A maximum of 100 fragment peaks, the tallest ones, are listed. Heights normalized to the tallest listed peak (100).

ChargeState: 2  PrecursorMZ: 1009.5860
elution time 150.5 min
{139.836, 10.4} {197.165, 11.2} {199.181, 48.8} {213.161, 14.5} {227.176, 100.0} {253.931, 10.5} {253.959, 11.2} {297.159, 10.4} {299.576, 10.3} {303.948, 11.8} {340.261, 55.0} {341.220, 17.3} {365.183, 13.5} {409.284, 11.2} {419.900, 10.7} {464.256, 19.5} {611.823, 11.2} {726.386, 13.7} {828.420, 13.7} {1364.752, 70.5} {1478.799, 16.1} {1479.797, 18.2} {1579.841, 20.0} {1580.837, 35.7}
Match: IIIVTNPVDILTYVVW[Dioxidation]K, 90%
Modified residues: dioxidation on W16
Formula: C97H156N20O26
Monoisotopic mass: 2017.1500 Da
Error: +3.7 ppm
Cleavages seen: 8 of 16
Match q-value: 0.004
Organism: Mus musculus
Observed mass: 2017.157 Da
Residues the ladder does not order: P7-T12, Y13-V14, W16-K17
Peak identities: 365.183: y(2); 464.256: y(3); 726.386: y(5); 1364.752: y(11); 1478.799: y(12); 1579.841: y(13); 227.176: b(2); 340.261: b(3); 199.181: a(2); 213.161: int(IV); 1479.797: y(12) 13C; 1580.837: y(13) 13C

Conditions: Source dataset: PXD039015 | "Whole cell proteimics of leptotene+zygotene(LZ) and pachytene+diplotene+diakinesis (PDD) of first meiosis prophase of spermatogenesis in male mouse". Sample from Mus musculus. Proteins were digested with trypsin. The instrument in this experiment was Q Exactive Plus; ions were fragmented by HCD.